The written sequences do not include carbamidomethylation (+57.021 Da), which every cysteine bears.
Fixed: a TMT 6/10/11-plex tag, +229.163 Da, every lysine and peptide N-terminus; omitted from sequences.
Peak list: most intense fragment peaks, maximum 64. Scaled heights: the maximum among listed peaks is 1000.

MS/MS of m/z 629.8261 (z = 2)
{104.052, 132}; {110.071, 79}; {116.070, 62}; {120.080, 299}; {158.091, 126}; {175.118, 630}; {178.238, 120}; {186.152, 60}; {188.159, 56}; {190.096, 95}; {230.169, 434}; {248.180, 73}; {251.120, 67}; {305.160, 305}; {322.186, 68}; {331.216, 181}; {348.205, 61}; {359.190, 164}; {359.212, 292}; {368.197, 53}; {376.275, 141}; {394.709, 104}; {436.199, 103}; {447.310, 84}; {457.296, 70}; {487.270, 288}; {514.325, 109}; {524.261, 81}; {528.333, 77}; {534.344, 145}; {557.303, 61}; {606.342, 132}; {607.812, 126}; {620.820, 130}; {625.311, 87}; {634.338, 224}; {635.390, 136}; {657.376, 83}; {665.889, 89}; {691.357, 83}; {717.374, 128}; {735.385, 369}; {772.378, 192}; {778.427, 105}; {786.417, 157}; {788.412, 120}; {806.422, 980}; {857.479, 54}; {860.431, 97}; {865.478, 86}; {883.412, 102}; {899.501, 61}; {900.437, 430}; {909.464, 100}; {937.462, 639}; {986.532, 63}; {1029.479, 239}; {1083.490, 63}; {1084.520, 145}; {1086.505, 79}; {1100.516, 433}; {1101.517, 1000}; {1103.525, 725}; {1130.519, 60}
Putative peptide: EQFTAMFR (prob. 99%)
Mass error: -0.2 ppm
Backbone bonds with an ion: 7 of 7
Neutral mass: 1257.638 Da
Specificity: one end was not made by the enzyme
Peak assignments: 806.422 is b5, 937.462 is b6, 175.118 is y1, 230.169 is tag ion, 900.437 is y7, 735.385 is b4, 305.160 is y2-NH3, 120.080 is imm F, 359.212 is b1, 487.270 is b2, 634.338 is b3, 772.378 is y6, 331.216 is a1, 1084.520 is b7, 606.342 is a3, 104.052 is imm M, 620.820 is parent-H2O²⁺, 717.374 is b4-H2O, 158.091 is y1-NH3, 788.412 is b5-H2O, 778.427 is a5, 436.199 is y3-NH3, 883.412 is y7-NH3, 909.464 is a6, 625.311 is y5, 524.261 is y4, 322.186 is y2

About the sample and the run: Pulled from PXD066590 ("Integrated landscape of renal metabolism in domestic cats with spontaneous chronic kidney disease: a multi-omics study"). Sample species: Felis catus. Sample details: material: kidney cortex. The enzyme used for digestion was trypsin. Instrument = Orbitrap Fusion Lumos.